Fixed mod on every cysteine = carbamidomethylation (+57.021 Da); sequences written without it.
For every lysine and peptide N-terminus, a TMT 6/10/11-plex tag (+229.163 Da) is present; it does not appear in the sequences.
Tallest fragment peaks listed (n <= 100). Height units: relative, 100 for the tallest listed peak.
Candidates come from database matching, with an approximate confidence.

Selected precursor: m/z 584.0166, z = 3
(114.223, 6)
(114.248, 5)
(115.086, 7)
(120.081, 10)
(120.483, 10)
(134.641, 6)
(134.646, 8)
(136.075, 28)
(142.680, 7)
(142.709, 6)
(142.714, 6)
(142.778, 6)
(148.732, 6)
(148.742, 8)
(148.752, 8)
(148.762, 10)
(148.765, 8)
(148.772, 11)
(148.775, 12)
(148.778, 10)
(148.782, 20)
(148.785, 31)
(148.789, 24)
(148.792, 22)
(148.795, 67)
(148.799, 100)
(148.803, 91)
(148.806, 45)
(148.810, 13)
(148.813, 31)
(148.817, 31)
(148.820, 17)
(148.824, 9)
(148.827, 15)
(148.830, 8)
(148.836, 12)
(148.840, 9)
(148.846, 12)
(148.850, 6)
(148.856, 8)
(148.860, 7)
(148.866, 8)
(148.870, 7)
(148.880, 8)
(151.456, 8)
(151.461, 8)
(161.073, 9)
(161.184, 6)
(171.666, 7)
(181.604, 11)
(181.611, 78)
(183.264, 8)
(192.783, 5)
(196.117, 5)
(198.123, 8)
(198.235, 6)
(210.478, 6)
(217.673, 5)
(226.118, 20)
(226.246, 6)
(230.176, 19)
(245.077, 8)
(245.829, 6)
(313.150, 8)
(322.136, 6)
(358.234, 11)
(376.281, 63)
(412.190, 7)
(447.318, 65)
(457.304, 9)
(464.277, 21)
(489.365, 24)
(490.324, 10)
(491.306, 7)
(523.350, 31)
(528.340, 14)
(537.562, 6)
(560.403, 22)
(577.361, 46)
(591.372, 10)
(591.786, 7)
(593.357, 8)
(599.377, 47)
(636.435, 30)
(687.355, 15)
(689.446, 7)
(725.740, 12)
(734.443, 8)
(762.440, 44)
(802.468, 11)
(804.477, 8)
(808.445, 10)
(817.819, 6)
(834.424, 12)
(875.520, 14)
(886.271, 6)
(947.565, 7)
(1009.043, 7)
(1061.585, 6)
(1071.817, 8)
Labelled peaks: 136.075 = Imm-Y, 358.234 = b1, 376.281 = y1, 447.318 = y2, 457.304 = b2, 528.340 = b3, 560.403 = y3, 599.377 = b4, 689.446 = y4, 734.443 = a5, 762.440 = b5, 804.477 = y5, 875.520 = b6, 1061.585 = b8
Candidate: QVAAYLADEIAK
Assignment confidence: 99%
Molecular formula: C74[13C]8H134N16[15N]2O23
Mass error: +11.5 ppm
Bonds covered: 11 of 11
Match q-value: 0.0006
Measured neutral mass: 1749.028 Da

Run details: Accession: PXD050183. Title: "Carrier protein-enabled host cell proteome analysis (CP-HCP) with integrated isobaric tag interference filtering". organism=Escherichia coli. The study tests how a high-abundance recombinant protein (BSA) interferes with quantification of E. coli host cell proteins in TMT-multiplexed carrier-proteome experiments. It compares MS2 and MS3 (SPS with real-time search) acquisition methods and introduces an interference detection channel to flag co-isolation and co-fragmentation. Protease for the digest: trypsin. MS instrument: Orbitrap Fusion | fragmentation: HCD.